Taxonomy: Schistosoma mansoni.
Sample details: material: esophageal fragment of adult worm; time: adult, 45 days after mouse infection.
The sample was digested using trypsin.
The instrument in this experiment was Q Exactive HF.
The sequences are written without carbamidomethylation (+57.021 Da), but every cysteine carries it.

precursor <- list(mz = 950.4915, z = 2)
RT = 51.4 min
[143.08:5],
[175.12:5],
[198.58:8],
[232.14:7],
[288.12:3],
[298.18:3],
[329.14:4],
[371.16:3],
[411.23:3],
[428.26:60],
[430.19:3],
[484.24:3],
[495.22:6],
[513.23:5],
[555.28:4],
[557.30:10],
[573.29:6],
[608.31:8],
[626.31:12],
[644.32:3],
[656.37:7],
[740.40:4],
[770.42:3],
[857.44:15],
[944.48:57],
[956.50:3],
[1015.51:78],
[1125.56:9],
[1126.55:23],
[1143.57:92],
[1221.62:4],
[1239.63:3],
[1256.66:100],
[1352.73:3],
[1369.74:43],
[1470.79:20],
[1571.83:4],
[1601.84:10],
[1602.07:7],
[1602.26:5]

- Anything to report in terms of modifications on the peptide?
  No.

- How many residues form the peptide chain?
  19 residues.

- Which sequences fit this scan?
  {"AAADTTLLQASSNVEPVGR": 0.99}

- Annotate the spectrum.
  1256.66  y12
1143.57  y11
1015.51  y10
428.26  y4
944.48  y9
1369.74  y13
1126.55  y11-NH3
1470.79  y14
857.44  y8
626.31  b7-H2O
557.30  y5
1125.56  y11-H2O
232.14  y2
656.37  y6
175.12  y1
143.08  b2
513.23  b6-H2O
329.14  b4
1571.83  y15
644.32  b7
430.19  b5
411.23  y4-NH3
956.50  b10
1352.73  y13-NH3
288.12  int ADT
1239.63  y12-NH3
770.42  y7

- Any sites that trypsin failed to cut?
  None were missed.

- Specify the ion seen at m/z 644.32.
  m/z 644.32 is assigned as b7, that is, the first 7 residues (AAADTTL), charge 1+.

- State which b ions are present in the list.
  b2, b4, b5, b7 and b10.